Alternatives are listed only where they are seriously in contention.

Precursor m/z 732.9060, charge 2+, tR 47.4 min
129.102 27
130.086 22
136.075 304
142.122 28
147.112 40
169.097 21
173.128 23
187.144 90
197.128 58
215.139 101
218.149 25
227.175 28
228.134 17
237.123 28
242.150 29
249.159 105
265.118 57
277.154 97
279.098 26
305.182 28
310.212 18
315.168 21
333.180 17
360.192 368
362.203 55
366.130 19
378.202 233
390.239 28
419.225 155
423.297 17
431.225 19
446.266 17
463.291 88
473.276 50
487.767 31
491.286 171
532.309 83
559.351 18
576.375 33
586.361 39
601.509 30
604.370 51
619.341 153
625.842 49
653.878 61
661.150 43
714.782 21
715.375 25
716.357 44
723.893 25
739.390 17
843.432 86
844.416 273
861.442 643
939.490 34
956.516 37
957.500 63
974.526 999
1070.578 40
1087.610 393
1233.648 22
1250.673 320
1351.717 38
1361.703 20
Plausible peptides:
  LTYLLQNSLGGSAK 99%
Modified residues: none; Chemical formula: C65H109N17O21; Precursor error: -0.6 ppm; Cleavages seen: 12 of 13; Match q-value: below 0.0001; Protein: Kinesin-like protein KIFC1 (KIFC1, Q9BW19); Protein positions: 620-633; Order not fixed by the main ion series: Q6-N7
Identified fragments:
129.102  y1-H2O
130.086  y1-NH3
136.075  immonium Y
147.112  y1
187.144  a2
197.128  b2-H2O
215.139  b2
218.149  y2
227.175  internal LL
228.134  internal LGG
237.123  internal TY-CO
242.150  internal LQ
249.159  internal YL-CO
265.118  internal TY
277.154  internal YL
305.182  y3
315.168  internal NSL
360.192  b3-H2O
362.203  y4
378.202  b3
390.239  internal YLL
419.225  y5
431.225  y9++
463.291  a4
473.276  b4-H2O
487.767  y10++
491.286  b4
532.309  y6
576.375  a5
586.361  b5-H2O
604.370  b5
619.341  y7
625.842  y12++
715.375  y8-H2O
716.357  y8-NH3
843.432  y9-H2O
844.416  y9-NH3
861.442  y9
956.516  y10-H2O
957.500  y10-NH3
974.526  y10
1070.578  y11-NH3
1087.610  y11
1233.648  y12-NH3
1250.673  y12
1351.717  y13

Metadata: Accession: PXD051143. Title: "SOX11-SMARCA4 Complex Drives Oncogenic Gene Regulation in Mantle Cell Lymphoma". Sample species: Homo sapiens. Proteolytic enzyme: trypsin. These are HCD spectra acquired on Orbitrap Fusion Lumos.